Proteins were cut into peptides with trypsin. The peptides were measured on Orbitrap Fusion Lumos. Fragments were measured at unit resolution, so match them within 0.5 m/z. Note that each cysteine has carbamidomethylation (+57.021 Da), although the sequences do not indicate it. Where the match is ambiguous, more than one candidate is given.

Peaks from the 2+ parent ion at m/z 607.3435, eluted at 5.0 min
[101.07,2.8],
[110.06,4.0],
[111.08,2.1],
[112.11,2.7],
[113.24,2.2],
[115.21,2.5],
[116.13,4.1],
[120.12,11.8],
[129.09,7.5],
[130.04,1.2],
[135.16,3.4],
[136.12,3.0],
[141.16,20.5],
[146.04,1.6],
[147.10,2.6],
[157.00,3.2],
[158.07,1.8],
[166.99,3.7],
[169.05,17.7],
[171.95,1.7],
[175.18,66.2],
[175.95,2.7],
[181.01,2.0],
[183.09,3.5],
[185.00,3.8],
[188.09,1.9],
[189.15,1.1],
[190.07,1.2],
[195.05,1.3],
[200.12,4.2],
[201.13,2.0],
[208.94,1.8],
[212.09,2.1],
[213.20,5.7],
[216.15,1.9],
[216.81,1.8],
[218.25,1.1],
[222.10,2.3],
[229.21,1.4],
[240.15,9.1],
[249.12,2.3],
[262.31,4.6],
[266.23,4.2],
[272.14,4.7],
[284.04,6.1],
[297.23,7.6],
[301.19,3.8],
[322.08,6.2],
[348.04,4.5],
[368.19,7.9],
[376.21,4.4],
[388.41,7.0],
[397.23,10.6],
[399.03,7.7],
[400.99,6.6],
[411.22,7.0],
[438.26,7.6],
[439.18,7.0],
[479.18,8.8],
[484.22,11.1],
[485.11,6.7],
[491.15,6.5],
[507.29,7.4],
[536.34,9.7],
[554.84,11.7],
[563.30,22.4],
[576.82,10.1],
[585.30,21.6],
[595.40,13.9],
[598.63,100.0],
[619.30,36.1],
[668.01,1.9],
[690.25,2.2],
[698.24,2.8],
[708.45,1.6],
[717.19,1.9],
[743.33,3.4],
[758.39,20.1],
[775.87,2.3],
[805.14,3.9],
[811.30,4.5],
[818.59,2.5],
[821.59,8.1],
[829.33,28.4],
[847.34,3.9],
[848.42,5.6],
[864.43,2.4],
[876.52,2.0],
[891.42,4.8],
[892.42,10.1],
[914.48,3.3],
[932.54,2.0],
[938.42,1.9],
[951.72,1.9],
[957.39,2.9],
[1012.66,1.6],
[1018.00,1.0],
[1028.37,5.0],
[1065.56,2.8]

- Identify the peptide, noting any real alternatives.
  * APAQARPTVFR	near certain, 99%

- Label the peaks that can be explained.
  [(120.12, "imm. F"), (141.16, "a2+"), (169.05, "b2+"), (175.18, "y1+"), (212.09, "a3+"), (222.10, "b3-H2O+"), (240.15, "b3+"), (322.08, "y2+"), (368.19, "b4+"), (397.23, "b8++"), (595.40, "b6+"), (598.63, "prec-H2O++"), (619.30, "y5+"), (758.39, "y6-NH3+"), (829.33, "y7-NH3+"), (892.42, "b9+")]

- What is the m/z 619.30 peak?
  The signal at m/z 619.30 is annotated y5+: the last 5 residues (PTVFR), charge 1+.

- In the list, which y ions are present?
  y1, y2 and y5.

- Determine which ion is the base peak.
  The signal at m/z 598.63 is annotated prec-H2O++: the whole peptide after loss of water.